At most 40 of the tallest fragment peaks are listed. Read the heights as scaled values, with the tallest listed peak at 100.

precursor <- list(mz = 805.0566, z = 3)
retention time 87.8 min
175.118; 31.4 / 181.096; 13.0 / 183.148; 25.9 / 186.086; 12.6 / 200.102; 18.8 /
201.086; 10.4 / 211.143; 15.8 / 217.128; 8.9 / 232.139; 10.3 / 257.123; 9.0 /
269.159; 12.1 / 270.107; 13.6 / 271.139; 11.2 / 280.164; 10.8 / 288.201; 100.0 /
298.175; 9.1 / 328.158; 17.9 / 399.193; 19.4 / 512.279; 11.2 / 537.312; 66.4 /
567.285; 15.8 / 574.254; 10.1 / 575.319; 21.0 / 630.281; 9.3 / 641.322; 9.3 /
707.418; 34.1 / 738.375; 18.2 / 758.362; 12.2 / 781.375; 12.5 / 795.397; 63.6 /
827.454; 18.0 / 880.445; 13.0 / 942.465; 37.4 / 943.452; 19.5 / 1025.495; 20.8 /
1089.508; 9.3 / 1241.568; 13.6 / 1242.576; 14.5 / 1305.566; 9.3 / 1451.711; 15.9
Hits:
1) AGAQAIEASVPLSEM[+15.9949]FGYATDLR, probability 99%
Modified residues: oxidation on M15; Chemical formula: C105H165N27O36S; Theoretical neutral mass: 2412.1631 Da; Intensity explained: 71%; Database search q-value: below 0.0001; Protein: Elongation factor G (fusA, A0A0K2G9I2); Observed mass: 2412.148 Da
Identified fragments:
175.118; 31.4 y1 / 181.096; 13.0 none / 183.148; 25.9 int. PL-CO / 186.086; 12.6 none / 200.102; 18.8 b3 /
201.086; 10.4 int. EA / 211.143; 15.8 int. PL / 217.128; 8.9 none / 232.139; 10.3 none / 257.123; 9.0 int. GAQ /
269.159; 12.1 none / 270.107; 13.6 none / 271.139; 11.2 int. AQA / 280.164; 10.8 int. PLS-H2O / 288.201; 100.0 y2 /
298.175; 9.1 int. PLS / 328.158; 17.9 b4 / 399.193; 19.4 b5 / 512.279; 11.2 b6 / 537.312; 66.4 none /
567.285; 15.8 none / 574.254; 10.1 int. PLSEM[+15.9949] / 575.319; 21.0 y5 / 630.281; 9.3 none / 641.322; 9.3 b7 /
707.418; 34.1 none / 738.375; 18.2 y6 / 758.362; 12.2 y13++ / 781.375; 12.5 b9-H2O / 795.397; 63.6 y7 /
827.454; 18.0 none / 880.445; 13.0 b10-H2O / 942.465; 37.4 y8 / 943.452; 19.5 none / 1025.495; 20.8 y9-CH4SO /
1089.508; 9.3 y9 / 1241.568; 13.6 y11-CH4SO / 1242.576; 14.5 y11-CH4SO iso1 / 1305.566; 9.3 y11 / 1451.711; 15.9 y13-CH4SO

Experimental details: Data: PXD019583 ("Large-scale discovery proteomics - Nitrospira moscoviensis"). Biological source: Nitrospira moscoviensis. Enzyme used for proteolysis: trypsin. Run on Q Exactive.